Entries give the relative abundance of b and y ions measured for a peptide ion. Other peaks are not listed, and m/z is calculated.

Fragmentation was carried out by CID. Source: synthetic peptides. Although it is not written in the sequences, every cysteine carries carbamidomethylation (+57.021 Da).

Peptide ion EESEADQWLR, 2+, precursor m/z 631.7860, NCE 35
259.092 / 100 [b2+]
288.203 / 579 [y2+]
346.124 / 20 [b3+]
459.227 / 40 [y7++]
474.282 / 769 [y3+]
475.167 / 160 [b4+]
502.743 / 380 [y8++]
546.204 / 70 [b5+]
567.265 / 10 [y9++]
602.341 / 480 [y4+]
661.231 / 50 [b6+]
717.368 / 999 [y5+]
788.405 / 919 [y6+]
789.290 / 230 [b7+]
917.448 / 160 [y7+]
975.369 / 70 [b8+]
1004.480 / 480 [y8+]
1088.453 / 140 [b9+]

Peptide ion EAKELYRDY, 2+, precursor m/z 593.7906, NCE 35
182.081 / 13 [y1+]
297.108 / 38 [y2+]
329.182 / 51 [b3+]
445.740 / 102 [b7++]
453.209 / 307 [y3+]
458.225 / 166 [b4+]
493.751 / 819 [y7++]
503.254 / 884 [b8++]
529.269 / 999 [y8++]
571.309 / 141 [b5+]
616.273 / 704 [y4+]
729.357 / 884 [y5+]
734.372 / 51 [b6+]
858.399 / 909 [y6+]
890.473 / 51 [b7+]
986.494 / 51 [y7+]
1005.500 / 38 [b8+]

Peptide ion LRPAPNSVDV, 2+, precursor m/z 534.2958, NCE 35
233.113 / 210 [y2+]
270.192 / 170 [b2+]
332.182 / 30 [y3+]
368.709 / 80 [b7++]
418.243 / 180 [b8++]
419.214 / 90 [y4+]
438.282 / 150 [b4+]
475.756 / 999 [b9++]
477.754 / 70 [y9++]
630.309 / 130 [y6+]
649.378 / 70 [b6+]
701.346 / 30 [y7+]
736.410 / 110 [b7+]
798.399 / 280 [y8+]
835.478 / 559 [b8+]
950.505 / 70 [b9+]

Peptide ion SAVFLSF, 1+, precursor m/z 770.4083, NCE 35
253.118 / 40 [y2+]
258.145 / 50 [b3+]
366.202 / 30 [y3+]
405.213 / 180 [b4+]
513.271 / 210 [y4+]
518.297 / 909 [b5+]
605.329 / 999 [b6+]
612.339 / 110 [y5+]
683.376 / 20 [y6+]

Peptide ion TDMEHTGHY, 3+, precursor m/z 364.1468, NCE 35
182.081 / 50 [y1+]
188.584 / 70 [y3++]
217.082 / 190 [b2+]
307.638 / 60 [y5++]
358.139 / 190 [b6++]
372.159 / 40 [y6++]
376.162 / 10 [y3+]
437.679 / 999 [y7++]
455.180 / 60 [b8++]
477.209 / 50 [y4+]
495.193 / 689 [y8++]
614.224 / 20 [b5+]

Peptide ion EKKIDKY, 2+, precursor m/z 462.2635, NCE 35
182.081 / 500 [y1+]
310.176 / 500 [y2+]
371.727 / 749 [b6++]
397.742 / 999 [y6++]
614.351 / 250 [b5+]
666.382 / 500 [y5+]
742.446 / 250 [b6+]

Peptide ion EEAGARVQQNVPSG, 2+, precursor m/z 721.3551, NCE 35
260.124 / 370 [y3+]
359.193 / 20 [y4+]
542.263 / 20 [b10++]
556.794 / 10 [y11++]
591.797 / 210 [b11++]
592.313 / 20 [y12++]
601.294 / 40 [y6+]
614.289 / 10 [b6+]
640.323 / 40 [b12++]
683.839 / 70 [b13++]
713.358 / 30 [b7+]
841.416 / 50 [b8+]
969.475 / 40 [b9+]
1083.518 / 40 [b10+]
1112.581 / 10 [y11+]
1182.586 / 999 [b11+]
1183.618 / 360 [y12+]

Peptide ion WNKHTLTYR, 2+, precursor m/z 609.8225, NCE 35
175.119 / 20 [y1+]
283.645 / 160 [b4++]
301.130 / 110 [b2+]
338.182 / 30 [y2+]
395.714 / 190 [y6++]
429.224 / 100 [b3+]
439.230 / 90 [y3+]
459.761 / 170 [y7++]
516.783 / 150 [y8++]
522.767 / 80 [b8++]
552.314 / 170 [y4+]
566.283 / 130 [b4+]
653.362 / 360 [y5+]
667.331 / 40 [b5+]
780.415 / 40 [b6+]
790.421 / 999 [y6+]
881.463 / 20 [b7+]
918.516 / 170 [y7+]
1032.558 / 20 [y8+]
1044.526 / 50 [b8+]

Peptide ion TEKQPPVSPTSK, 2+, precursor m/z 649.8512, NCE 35
341.182 / 10 [b6++]
359.193 / 70 [b3+]
432.245 / 40 [y4+]
470.759 / 10 [y9++]
487.251 / 509 [b4+]
519.277 / 60 [y5+]
534.806 / 200 [y10++]
584.304 / 10 [b5+]
618.346 / 10 [y6+]
715.398 / 50 [y7+]
780.425 / 30 [b7+]
812.451 / 999 [y8+]
867.457 / 20 [b8+]
940.510 / 110 [y9+]
1068.605 / 20 [y10+]

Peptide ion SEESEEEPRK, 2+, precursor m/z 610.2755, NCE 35
217.082 / 320 [b2+]
303.214 / 20 [y2+]
329.680 / 20 [y5++]
346.124 / 240 [b3+]
394.201 / 20 [y6++]
400.267 / 999 [y3+]
433.157 / 60 [b4+]
437.717 / 270 [y7++]
502.238 / 889 [y8++]
529.309 / 500 [y4+]
537.223 / 30 [b9++]
562.199 / 120 [b5+]
566.759 / 150 [y9++]
658.352 / 649 [y5+]
691.242 / 130 [b6+]
787.394 / 320 [y6+]
820.284 / 150 [b7+]
874.427 / 769 [y7+]
917.337 / 10 [b8+]
1003.469 / 410 [y8+]
1073.438 / 100 [b9+]